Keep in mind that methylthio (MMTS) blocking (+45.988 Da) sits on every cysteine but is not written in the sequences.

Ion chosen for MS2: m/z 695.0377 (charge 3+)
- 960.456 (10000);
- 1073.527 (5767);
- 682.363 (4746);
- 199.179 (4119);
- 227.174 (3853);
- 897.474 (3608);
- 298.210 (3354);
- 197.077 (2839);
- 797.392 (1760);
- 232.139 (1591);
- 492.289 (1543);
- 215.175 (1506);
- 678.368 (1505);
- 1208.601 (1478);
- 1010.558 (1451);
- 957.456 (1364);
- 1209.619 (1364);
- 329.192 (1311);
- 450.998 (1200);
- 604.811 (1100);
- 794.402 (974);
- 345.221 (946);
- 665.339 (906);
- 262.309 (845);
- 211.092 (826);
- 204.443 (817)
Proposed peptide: ILALGGNSGNIIYDW[Trp->Kynurenin]FIGR
Estimated probability: 90%
Formula: C96H147N25O27
Calculated mass: 2082.0898 Da
Error: +0.7 ppm
Cleavages seen: 10 of 18
Protein: Delta(14)-sterol reductase ERG24 (ERG24, P32462)
Protein positions: 183-201
Order not shown by the fragments: L4-N10, G18-R19
Explained peaks:
y7	960.456
y8	1073.527
y5	682.363
a2	199.179
b2	227.174
b10	897.474
b3	298.210
y6	797.392
y2	232.139
y4	492.289
b11	1010.558
y3	345.221
y5-NH3	665.339

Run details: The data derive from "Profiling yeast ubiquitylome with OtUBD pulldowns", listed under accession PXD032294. Source organism: Saccharomyces cerevisiae. Conditions of this sample: material: whole cell lysate, affinity pulldown eluate; medium: YPD; time: mid-exponential phase. Cleaved with trypsin. The experiment used Q Exactive as its mass spectrometer.